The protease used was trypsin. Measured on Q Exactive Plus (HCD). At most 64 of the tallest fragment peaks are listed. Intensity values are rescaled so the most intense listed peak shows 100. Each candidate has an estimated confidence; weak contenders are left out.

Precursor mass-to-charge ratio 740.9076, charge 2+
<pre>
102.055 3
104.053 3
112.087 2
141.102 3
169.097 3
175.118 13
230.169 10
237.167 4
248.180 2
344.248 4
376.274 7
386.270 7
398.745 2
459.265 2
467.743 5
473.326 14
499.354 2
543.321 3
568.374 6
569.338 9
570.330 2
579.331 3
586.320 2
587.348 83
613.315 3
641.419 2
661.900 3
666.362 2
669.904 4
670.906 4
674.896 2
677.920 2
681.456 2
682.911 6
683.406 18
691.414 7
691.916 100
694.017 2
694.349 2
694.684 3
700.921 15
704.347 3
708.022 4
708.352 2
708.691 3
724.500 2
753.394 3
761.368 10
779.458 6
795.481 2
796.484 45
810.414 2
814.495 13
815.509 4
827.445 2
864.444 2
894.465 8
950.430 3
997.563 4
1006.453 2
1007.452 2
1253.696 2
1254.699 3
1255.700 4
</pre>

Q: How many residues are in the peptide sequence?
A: The peptide is 10 residues long.

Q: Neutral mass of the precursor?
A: The neutral mass is 1479.801 Da, from (m/z − 1.00728) × 2.

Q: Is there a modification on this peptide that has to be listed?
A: Yes. To be listed: a TMT 6/10/11-plex tag on the N-terminus and phosphorylation on S3.

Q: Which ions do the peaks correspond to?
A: y(1) = 175.118 | y(5) = 587.348 | b(1) = 386.270 | b(2) = 499.354 | b(5) = 894.465 | y(5)-H2O = 569.338 | y(9)-H3PO4 = 997.563 | b(3)-H3PO4 = 568.374 | b(4)-H3PO4 = 681.456 | b(5)-H3PO4 = 796.484 | b(5)-H3PO4 2+ = 398.745 | parent-H3PO4 2+ = 691.916 | immonium R-NH3 = 112.087 | intact tag = 230.169

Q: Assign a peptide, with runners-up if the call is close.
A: [+229.1629]-RLS[+79.9663]IDPTLTR (secure, 99%)

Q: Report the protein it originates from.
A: Carbohydrate-responsive element-binding protein-like (mlxipl, A0A0R5P9V6), residues 98 to 107.

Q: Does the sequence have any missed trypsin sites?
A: 1 (after R1).